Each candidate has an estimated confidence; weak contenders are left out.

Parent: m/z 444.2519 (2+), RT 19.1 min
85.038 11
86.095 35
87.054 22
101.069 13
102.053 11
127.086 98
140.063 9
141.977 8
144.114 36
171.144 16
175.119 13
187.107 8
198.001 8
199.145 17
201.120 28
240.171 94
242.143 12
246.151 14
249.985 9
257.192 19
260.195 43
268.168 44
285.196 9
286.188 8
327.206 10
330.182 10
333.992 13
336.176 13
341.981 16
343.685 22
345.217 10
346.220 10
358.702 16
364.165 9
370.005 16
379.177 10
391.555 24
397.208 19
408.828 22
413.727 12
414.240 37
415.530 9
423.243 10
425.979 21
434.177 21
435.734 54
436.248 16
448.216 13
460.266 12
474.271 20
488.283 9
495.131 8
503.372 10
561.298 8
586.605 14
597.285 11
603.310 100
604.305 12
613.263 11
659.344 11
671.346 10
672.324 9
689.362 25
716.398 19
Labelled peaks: y5 603.310, precursor-NH3++ 435.734, b2-NH3 268.168, b3 414.240, a1 144.114, imm(L/I) 86.095, y4 474.271, y6 716.398, b3-NH3 397.208, y6++ 358.702, y1 175.119, b5-NH3 597.285, b2 285.196
Sequence: K[Carbamyl]LEEAVR - probable
Molecular formula: C37H66N12O13; Precursor mass error: +2.3 ppm; Matched intensity: 32%; Backbone bonds with an ion: 4 of 6; Order not fixed by the main ion series: E4-V6

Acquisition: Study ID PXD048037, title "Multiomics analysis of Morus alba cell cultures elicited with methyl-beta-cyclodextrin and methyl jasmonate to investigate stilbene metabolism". Organism of origin: Morus alba. Sample conditions: material: suspension culture cells; extract: total protein, phenol extraction, tryptic digest. The proteins were cleaved with trypsin. Fragment spectra were generated by CID and measured on 6550 iFunnel Q-TOF LC/MS.